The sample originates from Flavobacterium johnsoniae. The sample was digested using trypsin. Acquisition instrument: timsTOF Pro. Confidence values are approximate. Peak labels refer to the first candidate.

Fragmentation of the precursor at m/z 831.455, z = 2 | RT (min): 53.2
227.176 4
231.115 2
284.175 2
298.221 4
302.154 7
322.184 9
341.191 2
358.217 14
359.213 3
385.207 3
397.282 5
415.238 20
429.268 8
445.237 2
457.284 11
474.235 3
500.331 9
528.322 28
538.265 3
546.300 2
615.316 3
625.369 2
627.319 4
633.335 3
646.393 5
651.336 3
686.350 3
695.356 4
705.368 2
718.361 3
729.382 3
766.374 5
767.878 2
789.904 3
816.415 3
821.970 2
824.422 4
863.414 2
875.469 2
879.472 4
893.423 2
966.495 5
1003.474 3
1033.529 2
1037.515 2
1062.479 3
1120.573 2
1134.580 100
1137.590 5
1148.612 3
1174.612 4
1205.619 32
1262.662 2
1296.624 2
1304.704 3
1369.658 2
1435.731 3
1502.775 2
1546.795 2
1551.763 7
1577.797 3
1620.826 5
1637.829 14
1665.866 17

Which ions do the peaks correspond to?
227.176 b(2), 231.115 int. MV, 302.154 int. MVA, 322.184 y(2), 358.217 b(3), 415.238 int. IMVA, 457.284 b(4), 500.331 a(5), 528.322 b(5), 538.265 y(4), 625.369 b(6), 633.335 y(5)-H2O, 651.336 y(5), 718.361 y(13)++, 766.374 y(6), 879.472 y(7), 966.495 y(8), 1037.515 y(9), 1134.580 y(10), 1205.619 y(11), 1304.704 y(12), 1435.731 y(13)

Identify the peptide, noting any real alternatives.
- LIMVAPASLDITDFR (99%)

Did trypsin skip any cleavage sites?
Missed cleavages: none.

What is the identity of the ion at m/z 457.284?
You are looking at b(4) at m/z 457.284, which corresponds to the first 4 residues (LIMV), charge 1+.

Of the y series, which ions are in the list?
y2, y4, y5, y6, y7, y8, y9, y10, y11, y12 and y13.

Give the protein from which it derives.
DNA-binding transcriptional regulator, LysR family (SAMN05444388_10954, A0A1M5RXY0), residues 160 to 174.